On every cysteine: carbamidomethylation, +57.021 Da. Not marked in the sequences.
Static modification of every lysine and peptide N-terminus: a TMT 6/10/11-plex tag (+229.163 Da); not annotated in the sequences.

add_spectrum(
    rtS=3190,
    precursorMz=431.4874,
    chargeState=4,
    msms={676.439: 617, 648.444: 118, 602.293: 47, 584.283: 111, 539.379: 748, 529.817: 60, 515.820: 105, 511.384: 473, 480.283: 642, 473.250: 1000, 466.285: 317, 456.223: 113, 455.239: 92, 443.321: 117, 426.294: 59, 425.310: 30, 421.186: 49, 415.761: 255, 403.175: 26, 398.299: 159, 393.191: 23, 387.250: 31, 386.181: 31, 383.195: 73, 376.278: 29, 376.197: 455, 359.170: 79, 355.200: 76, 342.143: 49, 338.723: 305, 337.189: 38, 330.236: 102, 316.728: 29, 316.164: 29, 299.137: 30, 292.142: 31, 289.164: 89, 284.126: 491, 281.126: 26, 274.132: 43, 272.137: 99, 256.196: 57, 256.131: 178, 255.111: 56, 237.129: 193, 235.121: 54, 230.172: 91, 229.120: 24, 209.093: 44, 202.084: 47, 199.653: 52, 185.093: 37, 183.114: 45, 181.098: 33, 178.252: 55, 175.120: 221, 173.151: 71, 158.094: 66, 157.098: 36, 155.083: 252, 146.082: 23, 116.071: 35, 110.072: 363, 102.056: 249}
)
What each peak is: 175.120 y1, 289.164 y2, 376.197 y3, 473.250 y4, 237.129 y4(2+), 602.293 y5, 158.094 y1-NH3, 272.137 y2-NH3, 359.170 y3-NH3, 455.239 y4-H2O, 456.223 y4-NH3, 584.283 y5-H2O, 426.294 b2-CH4SO, 539.379 b3-CH4SO, 676.439 b4-CH4SO, 281.126 int. PSN-H2O, 292.142 int. HPG, 299.137 int. PSN, 102.056 immonium E, 110.072 immonium H, 230.172 tag ion
Proposed peptides:
  M(ox)IIHPGQVEPSNR, fairly high
Modifications: oxidation on M1
Calculated monoisotopic mass: 1721.9086 Da
Precursor mass error: +6.9 ppm
Intensity explained: 50%
Bonds covered: 5 of 12
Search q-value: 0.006
Species: Desulfitobacterium hafniense
Stretches of unproven order: M1-V8

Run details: The sample was taken from Desulfitobacterium hafniense DCB-2. Digested with trypsin. Instrument = Orbitrap Fusion Lumos; fragmentation = HCD.